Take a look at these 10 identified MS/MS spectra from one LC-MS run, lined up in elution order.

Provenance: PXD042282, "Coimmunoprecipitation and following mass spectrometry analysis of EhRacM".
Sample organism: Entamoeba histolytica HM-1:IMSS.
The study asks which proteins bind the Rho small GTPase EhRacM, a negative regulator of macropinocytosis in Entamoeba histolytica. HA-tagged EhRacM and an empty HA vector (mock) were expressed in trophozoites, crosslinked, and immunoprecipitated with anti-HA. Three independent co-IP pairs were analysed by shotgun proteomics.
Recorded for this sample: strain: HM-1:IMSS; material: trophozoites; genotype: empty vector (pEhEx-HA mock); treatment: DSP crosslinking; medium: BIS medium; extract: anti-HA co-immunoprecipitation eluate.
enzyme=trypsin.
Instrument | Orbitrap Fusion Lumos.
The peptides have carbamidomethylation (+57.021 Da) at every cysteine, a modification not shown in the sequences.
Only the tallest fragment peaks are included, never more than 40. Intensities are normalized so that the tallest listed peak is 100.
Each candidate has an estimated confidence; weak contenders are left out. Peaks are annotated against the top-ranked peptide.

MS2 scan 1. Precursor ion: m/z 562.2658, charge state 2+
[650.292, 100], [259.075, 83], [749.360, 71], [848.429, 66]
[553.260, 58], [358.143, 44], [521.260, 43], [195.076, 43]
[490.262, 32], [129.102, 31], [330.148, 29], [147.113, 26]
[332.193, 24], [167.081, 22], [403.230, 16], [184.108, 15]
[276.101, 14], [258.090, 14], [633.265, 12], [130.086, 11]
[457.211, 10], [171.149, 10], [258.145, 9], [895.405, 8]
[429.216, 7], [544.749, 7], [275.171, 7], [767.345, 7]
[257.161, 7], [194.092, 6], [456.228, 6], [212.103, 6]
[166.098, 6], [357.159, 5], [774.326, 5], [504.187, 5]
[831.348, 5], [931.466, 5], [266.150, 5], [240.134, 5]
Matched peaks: 147.113 [y1 +K]; 275.171 [y2 +Q]; 332.193 [y3 +G]; 403.230 [y4 +A]; 490.262 [y5 +S]; 650.292 [y6 +C]; 749.360 [y7 +V]; 848.429 [y8 +V]; 276.101 [b2 +QM[Oxidation]]; 129.102 [y1-18]; 130.086 [y1-17]; 257.161 [y2-18]; 258.145 [y2-17]; 633.265 [y6-17]; 931.466 [y9-64]; 212.103 [b2-64]; 258.090 [b2-18]; 259.075 [b2-17]; 357.159 [b3-18]; 358.143 [b3-17]; 456.228 [b4-18]; 457.211 [b4-17]; 774.326 [b7-18]; 831.348 [b8-18]; 553.260 [precursor-18(2+)]
Hits:
  QM[Oxidation]VVCSAGQK [very strong, 99%]
Precursor error: +0.8 ppm
Matched intensity: 75%
Order taken from the database: Q1-M2

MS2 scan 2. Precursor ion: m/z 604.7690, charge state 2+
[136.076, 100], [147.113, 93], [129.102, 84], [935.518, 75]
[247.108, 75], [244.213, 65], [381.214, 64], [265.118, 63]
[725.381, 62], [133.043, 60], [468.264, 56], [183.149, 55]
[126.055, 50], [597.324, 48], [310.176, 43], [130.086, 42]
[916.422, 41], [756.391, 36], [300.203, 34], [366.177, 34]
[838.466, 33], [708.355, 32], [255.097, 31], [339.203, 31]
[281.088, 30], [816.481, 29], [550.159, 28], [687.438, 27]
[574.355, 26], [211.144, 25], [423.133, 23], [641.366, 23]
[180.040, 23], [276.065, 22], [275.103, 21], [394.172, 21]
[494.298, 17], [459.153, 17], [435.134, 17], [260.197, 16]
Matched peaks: 147.113 [y1 +K]; 310.176 [y2 +Y]; 381.214 [y3 +A]; 494.298 [y4 +I]; 641.366 [y5 +F]; 756.391 [y6 +D]; 916.422 [y7 +C]; 129.102 [y1-18]; 130.086 [y1-17]; 275.103 [b2-18]; 435.134 [b3-18]; 550.159 [b4-18]; 265.118 [a2]; 423.133 [int(CDF)]; 133.043 [immonium C(cam)]; 136.076 [immonium Y]
Hits:
  EYCDFIAYK [very strong, 99%]
Precursor error: +1.2 ppm
Matched intensity: 45%
Taxon: Entamoeba histolytica
Order taken from the database: E1-Y2

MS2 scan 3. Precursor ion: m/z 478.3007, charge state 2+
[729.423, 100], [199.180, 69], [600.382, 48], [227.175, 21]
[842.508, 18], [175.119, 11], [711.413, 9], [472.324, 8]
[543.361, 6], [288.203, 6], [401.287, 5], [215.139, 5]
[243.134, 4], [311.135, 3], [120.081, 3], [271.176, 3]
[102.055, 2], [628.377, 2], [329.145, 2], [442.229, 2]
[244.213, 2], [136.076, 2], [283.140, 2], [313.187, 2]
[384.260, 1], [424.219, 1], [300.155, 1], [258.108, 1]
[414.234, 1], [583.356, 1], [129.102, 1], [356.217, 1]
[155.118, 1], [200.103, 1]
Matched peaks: 175.119 [y1 +R]; 288.203 [y2 +L]; 401.287 [y3 +L]; 472.324 [y4 +A]; 543.361 [y5 +A]; 600.382 [y6 +G]; 729.423 [y7 +E]; 842.508 [y8 +L]; 227.175 [b2 +LL]; 356.217 [b3 +E]; 271.176 [y2-17]; 384.260 [y3-17]; 583.356 [y6-17]; 711.413 [y7-18]; 199.180 [a2]; 200.103 [int(GAA)]; 215.139 [int(LE-28)]; 243.134 [int(LE)]; 258.108 [int(EGA)]; 300.155 [int(LEG)]; 313.187 [int(GAAL)]; 329.145 [int(EGAA)]; 102.055 [immonium E]
Hits:
  LLEGAALLR [very strong, 99%]
Precursor error: +0.7 ppm
Matched intensity: 94%
Order taken from the database: none

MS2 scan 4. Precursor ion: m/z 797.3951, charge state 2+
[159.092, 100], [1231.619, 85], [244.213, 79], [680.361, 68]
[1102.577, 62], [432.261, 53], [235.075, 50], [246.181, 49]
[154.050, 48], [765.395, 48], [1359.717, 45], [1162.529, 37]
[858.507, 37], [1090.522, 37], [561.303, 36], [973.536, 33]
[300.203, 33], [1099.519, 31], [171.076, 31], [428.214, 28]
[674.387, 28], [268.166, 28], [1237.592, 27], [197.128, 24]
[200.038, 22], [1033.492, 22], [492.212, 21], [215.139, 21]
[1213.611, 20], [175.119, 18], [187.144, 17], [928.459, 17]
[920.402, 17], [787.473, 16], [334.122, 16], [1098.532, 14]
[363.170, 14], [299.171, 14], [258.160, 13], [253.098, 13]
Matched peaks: 246.181 [y2 +VK]; 432.261 [y3 +W]; 561.303 [y4 +E]; 674.387 [y5 +L]; 787.473 [y6 +L]; 858.507 [y7 +A]; 973.536 [y8 +D]; 1102.577 [y9 +E]; 1231.619 [y10 +E]; 1359.717 [y11 +K]; 680.361 [y11(2+)]; 235.075 [b2 +SM[Oxidation]]; 363.170 [b3 +K]; 492.212 [b4 +E]; 920.402 [b8]; 1033.492 [b9 +L]; 1162.529 [b10 +E]; 1213.611 [y10-18]; 171.076 [b2-64]; 299.171 [b3-64]; 428.214 [b4-64]; 1098.532 [b10-64]; 765.395 [precursor-64(2+)]; 159.092 [immonium W]
Hits:
  SM[Oxidation]KEEDALLEWVK [very strong, 99%]
Precursor error: +0.0 ppm
Matched intensity: 68%
Order taken from the database: S1-M2, V12-K13

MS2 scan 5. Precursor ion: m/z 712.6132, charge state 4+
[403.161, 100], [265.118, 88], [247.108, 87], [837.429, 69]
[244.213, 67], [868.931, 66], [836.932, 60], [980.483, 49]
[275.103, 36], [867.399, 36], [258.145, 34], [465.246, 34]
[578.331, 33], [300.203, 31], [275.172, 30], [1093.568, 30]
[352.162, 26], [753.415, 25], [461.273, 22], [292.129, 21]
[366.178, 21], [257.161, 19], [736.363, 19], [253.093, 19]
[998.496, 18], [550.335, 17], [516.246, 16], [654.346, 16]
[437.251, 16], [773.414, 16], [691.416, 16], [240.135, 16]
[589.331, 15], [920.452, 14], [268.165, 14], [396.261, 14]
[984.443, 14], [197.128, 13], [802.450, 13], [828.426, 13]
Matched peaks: 275.172 [y2 +QK]; 461.273 [y4 +SV]; 589.331 [y5 +Q]; 736.363 [y6 +M[Oxidation]]; 984.443 [y8 +M[Oxidation]T]; 868.931 [y15(2+)]; 998.496 [b8]; 257.161 [y2-18]; 258.145 [y2-17]; 773.414 [y7-64]; 920.452 [y8-64]; 836.932 [y15-64(2+)]; 275.103 [b2-18]; 403.161 [b3-18]; 516.246 [b4-18]; 867.399 [b7-18]; 980.483 [b8-18]; 1093.568 [b9-18]; 265.118 [a2]; 253.093 [int(DH)]; 268.165 [int(LPG)]; 292.129 [int(YQ)]; 352.162 [int(VDH)]; 366.178 [int(DHL)]; 396.261 [int(PGLK)]; 465.246 [int(IVDH)]; 654.346 [int(PGLKEE)]; 837.429 [y15-64(2+) isotope]
Hits:
  EYQIVDHLLPGLKEEVM[Oxidation]TM[Oxidation]QSVQK [strong, 90%]
Precursor error: +1.5 ppm
Matched intensity: 73%
Taxon: Entamoeba histolytica
Order taken from the database: E1-L8, P10-V16, M17-T18, S21-V22, Q23-K24

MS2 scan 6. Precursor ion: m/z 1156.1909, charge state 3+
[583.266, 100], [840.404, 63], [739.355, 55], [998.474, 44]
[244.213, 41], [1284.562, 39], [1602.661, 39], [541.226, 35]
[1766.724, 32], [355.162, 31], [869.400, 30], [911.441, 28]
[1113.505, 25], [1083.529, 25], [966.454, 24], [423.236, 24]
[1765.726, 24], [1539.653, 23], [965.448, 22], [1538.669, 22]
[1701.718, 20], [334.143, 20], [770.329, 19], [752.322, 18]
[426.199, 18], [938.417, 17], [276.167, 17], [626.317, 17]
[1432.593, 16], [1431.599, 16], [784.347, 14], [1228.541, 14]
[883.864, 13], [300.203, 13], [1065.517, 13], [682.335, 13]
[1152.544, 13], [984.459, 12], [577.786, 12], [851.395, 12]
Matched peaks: 276.167 [y2 +TR]; 423.236 [y3 +F]; 583.266 [y4 +C]; 682.335 [y5 +V]; 739.355 [y6 +G]; 840.404 [y7 +T]; 911.441 [y8 +A]; 998.474 [y9 +S]; 1113.505 [y10 +D]; 1284.562 [y12 +GN]; 1431.599 [y13 +M[Oxidation]]; 1602.661 [y15 +GN]; 1765.726 [y16 +Y]; 984.459 [b10]; 1083.529 [b11 +V]; 1538.669 [y15-64]; 966.454 [b10-18]; 1065.517 [b11-18]; 1152.544 [b12-18]; 334.143 [int(VSM[Oxidation])]; 355.162 [int(PEQ)]; 426.199 [int(PEQA)]; 541.226 [int(PEQAD)]; 1432.593 [y13 isotope]; 1766.724 [y16 isotope]
Hits:
  ITPEQADGTAVSVVSM[Oxidation]VYGNM[Oxidation]GNDSATGVCFTR [strong, 90%]
Precursor error: +0.6 ppm
Matched intensity: 72%
Taxon: Entamoeba histolytica
Order taken from the database: I1-A10, S12-V17, G19-N20, G22-N23, T32-R33

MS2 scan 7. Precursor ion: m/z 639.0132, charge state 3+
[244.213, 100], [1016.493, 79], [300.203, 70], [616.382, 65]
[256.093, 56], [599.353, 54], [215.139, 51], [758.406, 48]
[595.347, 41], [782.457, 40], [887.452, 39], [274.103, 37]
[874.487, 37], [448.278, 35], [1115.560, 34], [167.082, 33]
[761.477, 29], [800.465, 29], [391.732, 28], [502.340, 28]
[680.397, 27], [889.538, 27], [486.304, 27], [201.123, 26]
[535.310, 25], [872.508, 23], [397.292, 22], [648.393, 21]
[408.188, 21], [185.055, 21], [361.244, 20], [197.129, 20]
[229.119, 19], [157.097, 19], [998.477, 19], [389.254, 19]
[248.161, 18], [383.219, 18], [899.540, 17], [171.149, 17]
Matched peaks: 361.244 [y3 +TLK]; 448.278 [y4 +S]; 595.347 [y5 +F]; 758.406 [y6 +Y]; 887.452 [y7 +E]; 1016.493 [y8 +E]; 1115.560 [y9 +V]; 389.254 [b3 +KFI]; 502.340 [b4 +I]; 616.382 [b5 +N]; 800.465 [b7 +PS]; 899.540 [b8 +V]; 998.477 [y8-18]; 599.353 [b5-17]; 782.457 [b7-18]; 391.732 [b7-18(2+)]; 197.129 [int(TL-18)]; 201.123 [int(VE-28)]; 215.139 [int(TL)]; 229.119 [int(VE)]
Hits:
  KFIINPSVEEYFSTLK [very strong, 99%]
Precursor error: +2.0 ppm
Matched intensity: 52%
Taxon: Entamoeba histolytica
Order taken from the database: K1-I3, P6-S7, T14-K16

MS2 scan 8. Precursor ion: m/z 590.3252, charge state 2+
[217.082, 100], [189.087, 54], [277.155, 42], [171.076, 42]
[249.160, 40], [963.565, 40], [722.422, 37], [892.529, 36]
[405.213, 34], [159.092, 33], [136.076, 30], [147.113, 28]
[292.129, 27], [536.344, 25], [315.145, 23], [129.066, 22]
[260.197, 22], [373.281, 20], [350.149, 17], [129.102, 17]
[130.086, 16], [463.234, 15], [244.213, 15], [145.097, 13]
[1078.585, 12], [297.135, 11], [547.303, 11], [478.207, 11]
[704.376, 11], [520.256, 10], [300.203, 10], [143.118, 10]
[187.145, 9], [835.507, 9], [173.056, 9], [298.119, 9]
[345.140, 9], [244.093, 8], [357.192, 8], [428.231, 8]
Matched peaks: 147.113 [y1 +K]; 260.197 [y2 +L]; 373.281 [y3 +L]; 536.344 [y4 +Y]; 722.422 [y5 +W]; 835.507 [y6 +L]; 892.529 [y7 +G]; 963.565 [y8 +A]; 1078.585 [y9 +D]; 217.082 [b2 +TD]; 345.140 [b4 +AG]; 129.102 [y1-18]; 130.086 [y1-17]; 189.087 [a2]; 129.066 [int(AG)]; 244.093 [int(DAG)]; 249.160 [int(YL-28)]; 277.155 [int(YL)]; 350.149 [int(WY)]; 357.192 [int(GLW)]; 428.231 [int(AGLW)]; 463.234 [int(LWY)]; 520.256 [int(GLWY)]; 136.076 [immonium Y]; 159.092 [immonium W]
Hits:
  TDAGLWYLLK [very strong, 99%]
Precursor error: +1.9 ppm
Matched intensity: 73%
Taxon: Entamoeba histolytica
Order taken from the database: none

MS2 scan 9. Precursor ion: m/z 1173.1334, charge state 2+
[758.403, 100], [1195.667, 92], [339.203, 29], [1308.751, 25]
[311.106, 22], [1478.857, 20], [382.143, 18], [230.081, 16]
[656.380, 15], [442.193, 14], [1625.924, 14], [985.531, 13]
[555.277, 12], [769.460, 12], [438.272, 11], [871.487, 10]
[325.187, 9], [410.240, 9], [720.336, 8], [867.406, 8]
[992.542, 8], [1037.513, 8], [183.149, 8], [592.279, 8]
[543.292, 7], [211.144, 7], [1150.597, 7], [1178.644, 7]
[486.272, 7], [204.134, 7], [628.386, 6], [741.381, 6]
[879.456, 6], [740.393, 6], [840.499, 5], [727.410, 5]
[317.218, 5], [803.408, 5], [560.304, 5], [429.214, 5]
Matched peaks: 204.134 [y2 +GK]; 317.218 [y3 +I]; 560.304 [y5 +NE]; 758.403 [y7 +PT]; 871.487 [y8 +I]; 985.531 [y9 +N]; 1195.667 [y11 +PI]; 1308.751 [y12 +I]; 1478.857 [y14 +GI]; 1625.924 [y15 +F]; 311.106 [b2 +YM[Oxidation]]; 382.143 [b3 +A]; 592.279 [b5 +PL]; 720.336 [b6 +Q]; 867.406 [b7 +F]; 1037.513 [b9 +GI]; 1150.597 [b10 +I]; 740.393 [y7-18]; 741.381 [y7-17]; 1178.644 [y11-17]; 803.408 [b7-64]; 183.149 [int(PL-28)]; 211.144 [int(PL)]; 325.187 [int(PIN)]; 339.203 [int(PLQ)]; 410.240 [int(APLQ)]; 429.214 [int(M[Oxidation]APL)]; 438.272 [int(IPIN)]; 442.193 [int(PTNE)]; 486.272 [int(PLQF)]; 543.292 [int(PLQFG)]; 555.277 [int(PTNEI)]; 656.380 [int(PLQFGI)]
Hits:
  YM[Oxidation]APLQFGIIPINIPTNEIGK [very strong, 99%]
Precursor error: +0.9 ppm
Matched intensity: 90%
Taxon: Entamoeba histolytica
Order taken from the database: Y1-M2, P4-L5, G8-I9, P11-I12, P15-T16, N17-E18, G20-K21

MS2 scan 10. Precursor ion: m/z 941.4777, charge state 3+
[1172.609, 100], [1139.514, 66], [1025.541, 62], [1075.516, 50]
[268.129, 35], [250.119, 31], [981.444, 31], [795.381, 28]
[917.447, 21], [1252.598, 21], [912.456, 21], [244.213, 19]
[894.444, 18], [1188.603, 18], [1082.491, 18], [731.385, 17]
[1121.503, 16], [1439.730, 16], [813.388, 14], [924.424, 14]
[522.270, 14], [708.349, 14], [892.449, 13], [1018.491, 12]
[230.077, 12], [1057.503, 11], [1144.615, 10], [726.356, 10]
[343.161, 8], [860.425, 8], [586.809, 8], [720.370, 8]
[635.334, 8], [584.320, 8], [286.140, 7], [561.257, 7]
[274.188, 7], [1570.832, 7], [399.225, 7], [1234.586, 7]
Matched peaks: 274.188 [y2 +VR]; 522.270 [y4 +TM[Oxidation]]; 708.349 [y5 +W]; 795.381 [y6 +S]; 924.424 [y7 +E]; 981.444 [y8 +G]; 1082.491 [y9 +T]; 1139.514 [y10 +G]; 1252.598 [y11 +L]; 230.077 [b2 +DN]; 343.161 [b3 +I]; 726.356 [b6 +VFH]; 813.388 [b7 +S]; 912.456 [b8 +V]; 1025.541 [b9 +L]; 1172.609 [b10 +F]; 586.809 [b10(2+)]; 635.334 [b11(2+) +P]; 1570.832 [b14 +STL]; 731.385 [y6-64]; 860.425 [y7-64]; 917.447 [y8-64]; 1018.491 [y9-64]; 1075.516 [y10-64]; 1121.503 [y10-18]; 561.257 [y10-18(2+)]; 1188.603 [y11-64]; 1234.586 [y11-18]; 894.444 [b8-18]; 1439.730 [b13-18]; 720.370 [b13-18(2+)]; 1144.615 [a10]; 268.129 [int(PST-18)]; 286.140 [int(PST)]; 399.225 [int(PSTL)]
Hits:
  DNIVFHSVLFPSTLLGTGESWTM[Oxidation]VR [very strong, 99%]
Precursor error: +0.1 ppm
Matched intensity: 90%
Taxon: Entamoeba histolytica
Order taken from the database: D1-N2, V4-H6, S12-L14, T22-M23, V24-R25